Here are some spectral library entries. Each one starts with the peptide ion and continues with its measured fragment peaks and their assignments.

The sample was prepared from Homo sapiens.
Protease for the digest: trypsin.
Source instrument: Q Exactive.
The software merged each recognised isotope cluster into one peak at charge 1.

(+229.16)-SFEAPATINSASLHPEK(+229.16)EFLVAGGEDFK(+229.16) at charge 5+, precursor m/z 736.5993
110.071/15 Imm-H
120.081/11 Imm-F
141.102/3 internal AP-CO
169.097/2 internal AP
187.144/5
190.052/1
230.170/15 cleaved tag
252.134/7
255.146/1
290.080/1
317.203/2 b1+
345.196/3
375.272/2
376.275/55 y1+
414.713/2
436.276/2 a2+
458.282/2
459.314/2
464.270/7 b2+
468.255/2
473.289/2
473.328/10
487.261/2
491.303/3
521.761/8
523.344/32 y2+
544.293/3
565.319/8 a3+
582.299/3
587.297/2
593.313/50 b3+
600.344/5
610.296/3
613.294/2
620.345/5
636.355/7 a4+
638.370/15 y3+
652.842/2
663.349/3
664.350/100 b4+
674.355/6
691.373/8
704.434/2
709.324/2
713.405/1 internal PEK(+229.16)E
726.873/3
758.853/2
767.414/2 y4+
768.918/2
771.494/3
786.426/7
790.957/3
812.106/2
822.384/3
824.439/7 y5+
828.426/3 b14++
832.444/21 b6+
845.457/2
857.461/13
860.470/3 internal PEK(+229.16)EF
878.470/2 y20+++
881.457/16 y6+
915.477/15 b7-H2O+
933.485/15 b7+
943.448/21
950.178/2
950.506/4
952.492/14 y7+
970.548/3
973.557/6 internal PEK(+229.16)EFL
984.016/2
1014.514/4
1051.562/6 y8+
1059.589/1
1069.520/2
1072.623/6
1107.599/2
1156.556/20
1164.647/3 y9+
1194.631/4
1251.692/5
1288.595/4
1311.718/2 y10+
1314.682/2
1316.589/14
1341.713/8
1354.619/6
1408.805/95
1445.631/38
1472.803/60
1501.768/5 b13-NH3+
1544.703/15
1582.842/7
1869.007/2
2008.359/1
2024.107/41 y14+
2161.168/5 y15+
2492.683/1
2748.974/2
2804.919/2
Probability: 0.99

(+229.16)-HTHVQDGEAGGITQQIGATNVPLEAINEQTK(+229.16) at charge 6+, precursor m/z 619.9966
110.071/5 Imm-H
119.081/2
175.119/1
183.149/15 internal PL-CO
197.128/1 internal VP
201.087/1 internal EA
211.144/11 internal PL
212.103/3 internal TQ-H2O
215.139/2 internal IT
216.098/4 internal TN
226.081/1
230.113/8 internal TQ
230.170/15 cleaved tag
239.114/1 internal TH
240.098/2
244.092/4 internal QD
257.123/2 internal QQ
280.220/1
289.173/5
303.171/4 b3++
304.698/1
314.170/2 internal LEA
325.187/3
326.146/1
340.186/16 internal PLE
341.145/1
352.705/4 b4++
358.171/2 internal TQQ
372.148/1 internal NEQ
376.275/37 y1+
411.223/20 internal PLEA
415.229/2
443.224/1
459.313/1 y2-H2O+
468.275/2 b2+
468.578/1
473.328/23
477.322/37 y2+
493.751/1 b7-H2O++
496.314/2
498.282/2
524.307/4 internal PLEAI
546.306/1
548.275/1
556.309/2
585.297/1
586.602/1
587.370/6 y3-H2O+
588.355/5 y3-NH3+
594.293/4
598.302/2
605.334/10 b3+
605.381/14 y3+
622.804/1
630.287/1
647.380/2
647.888/4
678.380/2
686.886/1
704.402/11 b4+
716.416/1 y4-H2O+
734.423/4 y4+
752.765/2
814.414/1 b22+++
821.909/1 b14-H2O++
830.913/1 b14++
831.421/5
832.460/15 b5+
848.466/19 y5+
859.431/1
947.486/14 b6+
961.547/4 y6+
999.634/9
1004.511/8 b7+
1032.590/1 y7+
1105.558/4 a8+
1133.551/45 b8+
1177.608/1
1204.589/20 b9+
1261.610/15 b10+
1290.636/5 a11+
1300.620/9 b11-H2O+
1318.631/100 b11+
1365.641/1
1403.719/9 a12+
1431.715/21 b12+
1514.751/14 b13-H2O+
1532.766/17 b13+
1643.290/1
1771.873/3
1772.353/1
1788.885/8 b15+
1858.152/5
2258.288/5
2412.414/73
2476.415/42
2765.445/1
3342.316/1
Probability: 0.99

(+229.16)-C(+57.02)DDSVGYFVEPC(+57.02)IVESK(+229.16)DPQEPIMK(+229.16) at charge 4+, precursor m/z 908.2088
119.049/3
120.080/36 Imm-F
136.075/27 Imm-Y
139.807/3
147.434/3
149.617/3
179.814/3
188.872/3
219.148/5
226.117/3 internal PQ
228.118/4
229.117/4 internal VE
230.096/3 internal PC(+57.02)-CO
230.169/4 cleaved tag
242.886/4
250.245/4
258.089/26 internal PC(+57.02)
269.155/4
282.700/4
283.143/4
323.913/4
329.237/4
362.246/4
371.172/6 internal PC(+57.02)I
376.273/26 y1+
394.674/6
507.314/34 y2+
518.755/5
555.670/5
620.250/34 b3+
707.282/10 b4+
710.133/5
717.449/69 y4+
778.352/8 a5+
806.351/9 b5+
816.456/5
863.371/100 b6+
880.482/9 y11++
998.438/11 a7+
1026.434/80 b7+
1071.603/30 y7+
1158.596/28
1173.500/34 b8+
1196.562/6
1272.577/8 b9+
1751.899/7
1859.029/32 y12+
2136.591/6
2229.188/26 y15+
2422.869/10
2503.732/6
2517.037/6
3336.608/6
3443.748/7
3464.649/8
Probability: 0.99